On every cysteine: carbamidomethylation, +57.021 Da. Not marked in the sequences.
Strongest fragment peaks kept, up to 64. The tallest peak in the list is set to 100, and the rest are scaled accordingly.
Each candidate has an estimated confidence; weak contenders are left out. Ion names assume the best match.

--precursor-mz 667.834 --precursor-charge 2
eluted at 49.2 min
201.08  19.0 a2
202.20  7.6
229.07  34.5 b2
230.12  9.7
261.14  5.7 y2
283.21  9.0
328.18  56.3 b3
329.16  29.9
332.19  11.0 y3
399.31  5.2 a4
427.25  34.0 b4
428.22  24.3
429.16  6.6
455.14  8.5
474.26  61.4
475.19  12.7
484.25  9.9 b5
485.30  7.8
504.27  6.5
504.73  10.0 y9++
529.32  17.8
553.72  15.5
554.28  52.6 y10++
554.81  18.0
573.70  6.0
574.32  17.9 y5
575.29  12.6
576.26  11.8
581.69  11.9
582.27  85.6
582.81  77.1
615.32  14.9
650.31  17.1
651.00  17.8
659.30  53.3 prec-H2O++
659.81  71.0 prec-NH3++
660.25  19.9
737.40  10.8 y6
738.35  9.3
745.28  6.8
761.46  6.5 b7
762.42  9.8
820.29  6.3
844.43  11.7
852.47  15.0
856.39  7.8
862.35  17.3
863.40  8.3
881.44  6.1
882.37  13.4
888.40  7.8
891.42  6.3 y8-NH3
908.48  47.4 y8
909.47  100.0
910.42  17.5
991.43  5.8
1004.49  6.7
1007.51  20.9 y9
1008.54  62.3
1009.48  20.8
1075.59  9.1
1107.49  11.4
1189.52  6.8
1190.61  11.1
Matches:
* DIVVGNYNQANK (0.99)
Formula: C57H91N17O20 | Calculated mass: 1333.6626 Da | Matched intensity: 35% | Cleavages seen: 8 of 11 | From protein: PSI domain-containing protein (AB1Y20_002843, A0AB34JA34) | Residues: 961-972 | Organism: Prymnesium parvum | Measured neutral mass: 1333.653 Da

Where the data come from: Organism: Prymnesium parvum. The sample: strain: 12B1; material: lyophilized cell pellet; extract: tryptic peptides (urea/SDS lysate). Cleavage enzyme: trypsin. Instrument and fragmentation method: Orbitrap Fusion, CID. Fragment masses are of low resolution, good to about 0.5 m/z.